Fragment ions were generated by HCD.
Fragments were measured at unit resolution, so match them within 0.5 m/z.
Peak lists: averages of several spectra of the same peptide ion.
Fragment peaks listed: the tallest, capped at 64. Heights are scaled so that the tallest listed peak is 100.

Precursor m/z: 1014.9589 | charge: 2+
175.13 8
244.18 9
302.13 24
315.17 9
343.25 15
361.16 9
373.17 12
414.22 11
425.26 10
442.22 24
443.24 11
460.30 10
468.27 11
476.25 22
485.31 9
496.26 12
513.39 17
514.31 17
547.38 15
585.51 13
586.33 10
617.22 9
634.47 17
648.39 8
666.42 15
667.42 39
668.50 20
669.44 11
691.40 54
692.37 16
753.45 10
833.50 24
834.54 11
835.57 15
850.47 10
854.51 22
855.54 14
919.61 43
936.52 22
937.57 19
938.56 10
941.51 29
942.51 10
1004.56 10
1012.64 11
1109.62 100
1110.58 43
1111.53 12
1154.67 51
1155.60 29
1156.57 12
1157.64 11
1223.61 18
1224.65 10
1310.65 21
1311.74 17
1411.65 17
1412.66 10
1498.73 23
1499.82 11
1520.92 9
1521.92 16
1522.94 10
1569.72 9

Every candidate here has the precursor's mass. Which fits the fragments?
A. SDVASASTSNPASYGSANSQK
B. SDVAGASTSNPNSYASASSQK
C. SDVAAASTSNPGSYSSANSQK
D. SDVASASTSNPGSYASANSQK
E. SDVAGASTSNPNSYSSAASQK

The answer is A.

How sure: 99%
Explained peaks:
mz,ion
175.13,a2
302.13,b3
373.17,b4
442.22,b5-H2O
460.30,b5
476.25,y4
547.38,y5
634.47,y6
691.40,y7
692.37,y7 isotope
854.51,y8
855.54,y8 isotope
941.51,y9
942.51,y9 isotope
1012.64,y10
1109.62,y11
1110.58,y11 isotope
1223.61,y12
1224.65,y12 isotope
1310.65,y13
1311.74,y13 isotope
1411.65,y14
1412.66,y14 isotope
1498.73,y15
1499.82,y15 isotope
1569.72,y16